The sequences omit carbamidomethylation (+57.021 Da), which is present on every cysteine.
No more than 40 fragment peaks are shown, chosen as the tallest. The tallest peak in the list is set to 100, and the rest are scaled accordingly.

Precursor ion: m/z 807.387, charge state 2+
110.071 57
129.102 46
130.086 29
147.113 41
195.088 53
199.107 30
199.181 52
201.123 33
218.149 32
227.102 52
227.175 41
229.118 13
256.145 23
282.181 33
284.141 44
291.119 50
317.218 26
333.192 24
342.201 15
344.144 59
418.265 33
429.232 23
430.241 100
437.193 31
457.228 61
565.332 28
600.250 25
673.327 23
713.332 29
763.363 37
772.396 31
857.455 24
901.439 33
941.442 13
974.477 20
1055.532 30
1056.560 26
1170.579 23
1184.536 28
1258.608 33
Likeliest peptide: HGNQYIQ(deam)VNEPWK
Certainty: 0.99
Competing matches: -
Calculated mass: 1612.7634 Da
Intensity explained: 59%
Bond coverage: 9 of 12
Protein's organism: Homo sapiens
Observed mass: 1612.759 Da
Stretches of unproven order: H1-G2, N3-Q4, N9-E10
Fragment assignments:
y3: 430.241
imm H: 110.071
b2: 195.088
EP internal: 227.102
b3-H2O: 291.119
y1-H2O: 129.102
PW internal: 284.141
y1: 147.113
Q(deam)V-CO internal: 201.123
y7: 901.439
y6: 772.396
b4: 437.193
EP-CO internal: 199.107
b6: 713.332
y1-NH3: 130.086
b10: 1184.536
b5: 600.250
y2: 333.192
y5: 673.327
PW-CO internal: 256.145
IQ(deam)V internal: 342.201
b8: 941.442
Q(deam)V internal: 229.118

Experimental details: This sample is of Homo sapiens origin. Proteins were proteolysed with trypsin. Spectra were acquired by HCD fragmentation.